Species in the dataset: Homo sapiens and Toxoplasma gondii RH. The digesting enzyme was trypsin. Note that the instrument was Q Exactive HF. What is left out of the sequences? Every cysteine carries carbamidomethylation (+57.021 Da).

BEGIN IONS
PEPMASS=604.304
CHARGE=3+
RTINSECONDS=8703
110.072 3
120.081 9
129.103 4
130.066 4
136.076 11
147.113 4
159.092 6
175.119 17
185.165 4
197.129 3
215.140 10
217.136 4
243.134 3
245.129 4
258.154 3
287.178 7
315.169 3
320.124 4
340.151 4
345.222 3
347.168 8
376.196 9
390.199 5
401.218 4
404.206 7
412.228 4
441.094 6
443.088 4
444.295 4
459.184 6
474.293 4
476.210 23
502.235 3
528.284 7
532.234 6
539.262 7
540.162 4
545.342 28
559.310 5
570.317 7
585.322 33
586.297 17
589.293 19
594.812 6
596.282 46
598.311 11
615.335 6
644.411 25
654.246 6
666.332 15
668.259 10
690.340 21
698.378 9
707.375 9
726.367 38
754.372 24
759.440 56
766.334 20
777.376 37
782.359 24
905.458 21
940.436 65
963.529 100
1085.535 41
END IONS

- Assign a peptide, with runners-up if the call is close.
  TRPGWQPFSPEFAYK [very high, 99%]

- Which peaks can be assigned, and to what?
  147.113 (y1) | 528.284 (y4) | 754.372 (y6) | 1085.535 (y9) | 777.376 (y13(2+)) | 258.154 (b2) | 412.228 (b4) | 598.311 (b5) | 726.367 (b6) | 129.103 (y1-18) | 570.317 (a5) | 698.378 (a6) | 120.081 (immonium F) | 136.076 (immonium Y) | 159.092 (immonium W)

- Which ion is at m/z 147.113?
  That peak, m/z 147.113, is y1: the last residue (K), charge 1+.

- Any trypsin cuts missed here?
  Count: 0.